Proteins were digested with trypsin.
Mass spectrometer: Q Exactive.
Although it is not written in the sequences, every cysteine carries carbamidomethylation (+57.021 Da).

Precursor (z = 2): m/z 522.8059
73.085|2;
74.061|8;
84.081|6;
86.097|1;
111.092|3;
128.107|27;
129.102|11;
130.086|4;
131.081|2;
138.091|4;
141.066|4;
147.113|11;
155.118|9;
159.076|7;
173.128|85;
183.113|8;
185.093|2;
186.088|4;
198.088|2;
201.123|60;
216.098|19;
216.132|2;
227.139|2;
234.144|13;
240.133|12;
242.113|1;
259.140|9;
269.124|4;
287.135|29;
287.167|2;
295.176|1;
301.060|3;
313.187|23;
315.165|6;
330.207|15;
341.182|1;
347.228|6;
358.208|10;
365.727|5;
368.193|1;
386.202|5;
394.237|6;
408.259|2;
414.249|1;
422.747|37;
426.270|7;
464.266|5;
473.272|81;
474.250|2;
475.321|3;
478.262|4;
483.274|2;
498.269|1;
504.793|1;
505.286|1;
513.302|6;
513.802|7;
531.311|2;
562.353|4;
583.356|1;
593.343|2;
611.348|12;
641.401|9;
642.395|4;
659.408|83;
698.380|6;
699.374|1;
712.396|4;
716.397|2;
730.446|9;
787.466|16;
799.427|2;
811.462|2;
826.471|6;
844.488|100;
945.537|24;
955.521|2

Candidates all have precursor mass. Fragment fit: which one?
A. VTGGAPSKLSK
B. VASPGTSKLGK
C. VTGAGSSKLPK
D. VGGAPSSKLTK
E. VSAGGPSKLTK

Option: A; peptide: VTGGAPSKLSK. Compare the matched b and y ions: 20 for A, 5 for B, 11 for C, 3 for D and 8 for E.

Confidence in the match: 0.99
Peak assignments:
* 74.061 = immonium T
* 84.081 = immonium K-NH3
* 86.097 = immonium L/I
* 129.102 = y1-H2O
* 130.086 = y1-NH3
* 131.081 = TG-CO internal
* 141.066 = TG-H2O internal
* 147.113 = y1
* 159.076 = TG internal
* 173.128 = a2
* 183.113 = b2-H2O
* 185.093 = PS internal
* 186.088 = GGA internal
* 198.088 = TGG-H2O internal
* 201.123 = b2
* 216.098 = TGG internal
* 216.132 = y2-H2O
* 234.144 = y2
* 240.133 = b3-H2O
* 287.135 = TGGA internal
* 295.176 = PSK-H2O internal
* 313.187 = PSK internal
* 315.165 = b4
* 330.207 = y6^2+
* 341.182 = b8-NH3^2+
* 347.228 = y3
* 358.208 = a5
* 365.727 = y7^2+
* 368.193 = b5-H2O
* 386.202 = b5
* 394.237 = y8^2+
* 422.747 = y9^2+
* 426.270 = PSKL internal
* 464.266 = y10-H2O^2+
* 473.272 = y10^2+
* 475.321 = y4
* 513.302 = PSKLS internal
* 513.802 = prec-H2O^2+
* 562.353 = y5
* 641.401 = y6-H2O
* 659.408 = y6
* 698.380 = b8
* 730.446 = y7
* 787.466 = y8
* 811.462 = b9
* 826.471 = y9-H2O
* 844.488 = y9
* 945.537 = y10